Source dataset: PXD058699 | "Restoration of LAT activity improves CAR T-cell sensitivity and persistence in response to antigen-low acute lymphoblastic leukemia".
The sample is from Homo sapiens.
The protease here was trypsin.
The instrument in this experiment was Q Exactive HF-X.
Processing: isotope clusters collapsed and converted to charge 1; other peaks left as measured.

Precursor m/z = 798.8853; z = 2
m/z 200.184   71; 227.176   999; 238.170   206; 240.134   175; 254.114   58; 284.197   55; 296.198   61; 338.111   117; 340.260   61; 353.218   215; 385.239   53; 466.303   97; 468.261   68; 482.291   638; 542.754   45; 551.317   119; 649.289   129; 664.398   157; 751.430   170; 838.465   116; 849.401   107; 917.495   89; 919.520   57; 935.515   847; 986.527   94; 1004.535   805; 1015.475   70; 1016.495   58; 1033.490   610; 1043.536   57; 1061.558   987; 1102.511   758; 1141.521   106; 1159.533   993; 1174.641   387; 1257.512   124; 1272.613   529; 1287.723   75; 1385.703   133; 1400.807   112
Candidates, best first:
* LLLGS(ph)PSSLS(ph)PFSK(+4) (prob. 99%)
Modified residues: phosphorylation on S5, phosphorylation on S10 and a SILAC label on K14
Chemical formula: C66H107[2H]4N15O26P2
Calculated monoisotopic mass: 1595.7551 Da
Error: +0.6 ppm
Protein: BCL11 transcription factor A (BCL11A, Q9H165)
Protein positions: 621-634
Taxon: Homo sapiens
Peak annotations: {"b2": 227.18, "y2": 238.17, "int LLG": 284.20, "int LGS(ph)": 338.11, "b3": 340.26, "y3": 385.24, "b5-H3PO4": 466.30, "y9-H3PO4++": 468.26, "y4": 482.29, "y5-H3PO4": 551.32, "y5": 649.29, "y6-H3PO4": 664.40, "y7-H3PO4": 751.43, "y8-H3PO4": 838.47, "y7": 849.40, "y9-H3PO4": 935.52, "y9-H2O": 1015.48, "y9": 1033.49, "y10-H3PO4": 1102.51, "y11-H3PO4": 1159.53, "y11": 1257.51, "y12-H3PO4": 1272.61, "y13-H3PO4": 1385.70}